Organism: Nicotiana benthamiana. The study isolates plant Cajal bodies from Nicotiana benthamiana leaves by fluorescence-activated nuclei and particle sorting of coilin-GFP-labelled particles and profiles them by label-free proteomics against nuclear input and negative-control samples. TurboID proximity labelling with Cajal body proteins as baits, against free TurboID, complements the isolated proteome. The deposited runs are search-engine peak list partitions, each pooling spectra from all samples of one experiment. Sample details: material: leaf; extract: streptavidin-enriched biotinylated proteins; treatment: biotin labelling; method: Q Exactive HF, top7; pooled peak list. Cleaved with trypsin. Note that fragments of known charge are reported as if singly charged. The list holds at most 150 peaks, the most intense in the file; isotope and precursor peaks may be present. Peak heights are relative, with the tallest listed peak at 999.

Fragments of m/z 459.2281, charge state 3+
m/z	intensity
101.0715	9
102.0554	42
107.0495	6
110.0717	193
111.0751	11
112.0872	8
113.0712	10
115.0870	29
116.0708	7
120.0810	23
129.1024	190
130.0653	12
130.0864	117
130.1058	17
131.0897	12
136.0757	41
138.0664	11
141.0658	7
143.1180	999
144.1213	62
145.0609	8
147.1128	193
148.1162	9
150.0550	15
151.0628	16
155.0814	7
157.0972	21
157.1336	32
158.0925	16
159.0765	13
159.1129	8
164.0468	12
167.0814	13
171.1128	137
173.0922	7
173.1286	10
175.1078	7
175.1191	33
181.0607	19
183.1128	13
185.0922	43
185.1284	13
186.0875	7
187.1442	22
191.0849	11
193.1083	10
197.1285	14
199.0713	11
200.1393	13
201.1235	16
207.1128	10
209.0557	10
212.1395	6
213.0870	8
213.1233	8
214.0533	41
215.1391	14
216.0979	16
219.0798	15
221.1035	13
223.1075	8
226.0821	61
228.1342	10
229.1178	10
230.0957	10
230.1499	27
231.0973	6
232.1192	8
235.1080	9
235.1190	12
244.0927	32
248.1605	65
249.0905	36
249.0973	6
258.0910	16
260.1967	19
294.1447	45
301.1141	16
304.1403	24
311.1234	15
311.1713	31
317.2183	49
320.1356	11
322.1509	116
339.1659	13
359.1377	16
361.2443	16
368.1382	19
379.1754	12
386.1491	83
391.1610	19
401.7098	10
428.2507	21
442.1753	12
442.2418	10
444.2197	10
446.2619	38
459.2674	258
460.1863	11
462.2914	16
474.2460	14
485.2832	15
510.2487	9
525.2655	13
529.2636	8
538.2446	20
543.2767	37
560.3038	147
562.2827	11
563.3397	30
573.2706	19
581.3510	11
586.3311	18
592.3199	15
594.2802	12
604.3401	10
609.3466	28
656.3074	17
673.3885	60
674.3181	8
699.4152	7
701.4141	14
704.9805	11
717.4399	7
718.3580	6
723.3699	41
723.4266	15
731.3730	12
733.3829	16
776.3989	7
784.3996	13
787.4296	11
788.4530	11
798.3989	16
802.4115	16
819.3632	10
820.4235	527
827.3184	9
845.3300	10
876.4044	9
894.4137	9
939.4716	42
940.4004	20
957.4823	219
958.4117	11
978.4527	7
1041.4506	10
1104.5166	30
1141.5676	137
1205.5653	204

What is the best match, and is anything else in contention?
GITM[+15.9949]HPC[+57.0215]TTLTK (99%)

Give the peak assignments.
imm H 110.0717, imm H isotope 111.0751, y2-NH3²⁺ 116.0708, y1-H2O 129.1024, y1-NH3 130.0864, y1-H2O isotope 130.1058, y1-NH3 isotope 131.0897, a2 143.1180, a2 isotope 144.1213, y1 147.1128, y1 isotope 148.1162, b2 171.1128, IT-CO internal 187.1442, IT-H2O internal 197.1285, IT internal 215.1391, PC[+57.0215]-CO internal 230.0957, y2-H2O 230.1499, HP internal 235.1190, y2 248.1605, TM[+15.9949] internal 249.0905, PC[+57.0215] internal 258.0910, PC[+57.0215]T internal 359.1377, y3 361.2443, TM[+15.9949]H-H2O internal 368.1382, TM[+15.9949]H internal 386.1491, y7-H2O²⁺ 401.7098, PC[+57.0215]TT internal 460.1863, y4 462.2914, b5-H2O 538.2446, y5 563.3397, PC[+57.0215]TTL internal 573.2706, y10-H2O²⁺ 594.2802, PC[+57.0215]TTLT internal 674.3181, y6 723.3699, y7-H2O 802.4115, y7 820.4235, y8-H2O 939.4716, y8 957.4823, y9 1104.5166, y10-CH4SO 1141.5676, y10 1205.5653

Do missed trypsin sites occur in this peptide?
Count: 0.